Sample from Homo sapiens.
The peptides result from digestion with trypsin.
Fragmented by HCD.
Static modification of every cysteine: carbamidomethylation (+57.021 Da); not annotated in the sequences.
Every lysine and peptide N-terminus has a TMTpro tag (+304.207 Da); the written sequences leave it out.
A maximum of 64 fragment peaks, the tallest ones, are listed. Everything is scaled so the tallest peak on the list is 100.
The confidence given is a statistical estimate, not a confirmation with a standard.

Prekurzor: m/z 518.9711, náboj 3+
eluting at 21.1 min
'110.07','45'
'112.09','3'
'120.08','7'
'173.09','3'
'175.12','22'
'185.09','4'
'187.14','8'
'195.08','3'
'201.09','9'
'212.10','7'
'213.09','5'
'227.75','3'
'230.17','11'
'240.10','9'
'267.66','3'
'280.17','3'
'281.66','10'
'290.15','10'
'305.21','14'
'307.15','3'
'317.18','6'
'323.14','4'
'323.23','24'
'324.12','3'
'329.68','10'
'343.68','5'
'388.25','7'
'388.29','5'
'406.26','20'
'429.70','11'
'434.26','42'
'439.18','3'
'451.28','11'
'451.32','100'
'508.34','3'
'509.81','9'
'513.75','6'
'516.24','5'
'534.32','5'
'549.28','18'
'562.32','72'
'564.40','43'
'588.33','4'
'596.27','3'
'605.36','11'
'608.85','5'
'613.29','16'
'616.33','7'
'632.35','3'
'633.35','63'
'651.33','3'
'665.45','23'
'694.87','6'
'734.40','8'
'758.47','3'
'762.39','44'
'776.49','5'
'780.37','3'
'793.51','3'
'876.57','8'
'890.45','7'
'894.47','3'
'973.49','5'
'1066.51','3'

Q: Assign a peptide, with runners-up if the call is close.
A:
1. EQAEQTLK [firm]

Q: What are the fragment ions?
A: {"173.09": "int. AE-CO", "201.09": "int. AE", "305.21": "cleaved tag", "388.25": "y4-H2O++", "406.26": "a1", "434.26": "b1", "451.32": "y1", "534.32": "a2", "562.32": "b2", "564.40": "y2", "605.36": "a3", "616.33": "b3-NH3", "633.35": "b3", "665.45": "y3", "734.40": "a4", "762.39": "b4", "776.49": "y4-NH3", "793.51": "y4", "890.45": "b5", "973.49": "b6-H2O"}

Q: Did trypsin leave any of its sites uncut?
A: None were missed.

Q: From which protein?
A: Dachshund homolog 1 (DACH1, Q9UI36), residues 704 to 711.

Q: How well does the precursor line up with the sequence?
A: Calculation gives m/z 518.9709, hence an error of +0.3 ppm.